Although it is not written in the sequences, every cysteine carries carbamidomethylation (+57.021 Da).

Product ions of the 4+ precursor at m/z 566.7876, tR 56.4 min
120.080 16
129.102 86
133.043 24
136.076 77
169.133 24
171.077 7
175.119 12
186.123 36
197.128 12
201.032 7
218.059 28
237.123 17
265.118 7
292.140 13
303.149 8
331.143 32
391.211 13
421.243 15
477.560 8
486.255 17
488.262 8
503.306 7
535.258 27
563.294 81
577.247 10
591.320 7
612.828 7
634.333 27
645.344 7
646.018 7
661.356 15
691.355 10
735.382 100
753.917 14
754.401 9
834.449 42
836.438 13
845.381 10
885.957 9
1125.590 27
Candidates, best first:
  CGLYTYGKPVPGHVTVSICR [0.99]
Intensity explained: 73%; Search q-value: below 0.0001; Species: Homo sapiens
What each peak is: 175.119 -> y1 +R, 634.333 -> y5, 735.382 -> y6 +T, 834.449 -> y7 +V, 486.255 -> y8^2 +H, 1125.590 -> y10 +PG, 563.294 -> y10^2, 612.828 -> y11^2 +V, 661.356 -> y12^2 +P, 753.917 -> y14^2 +GK, 218.059 -> b2 +CG, 331.143 -> b3 +L, 577.247 -> b5-H2O, 133.043 -> a1, 303.149 -> a3, 169.133 -> PV-CO internal, 186.123 -> GK internal, 197.128 -> PV internal, 237.123 -> YT-CO internal, 265.118 -> YT internal, 292.140 -> PGH internal, 391.211 -> VPGH internal, 488.262 -> PVPGH internal, 591.320 -> PGHVTV internal, 136.076 -> imm Y

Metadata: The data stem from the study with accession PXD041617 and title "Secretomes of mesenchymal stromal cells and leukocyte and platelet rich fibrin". Species sampled: Homo sapiens. Recorded for this sample: material: L-PRF conditioned medium; extract: conditioned medium, 3 kDa ultrafiltration. The digest was prepared with trypsin. Acquired on LTQ Orbitrap Elite with HCD.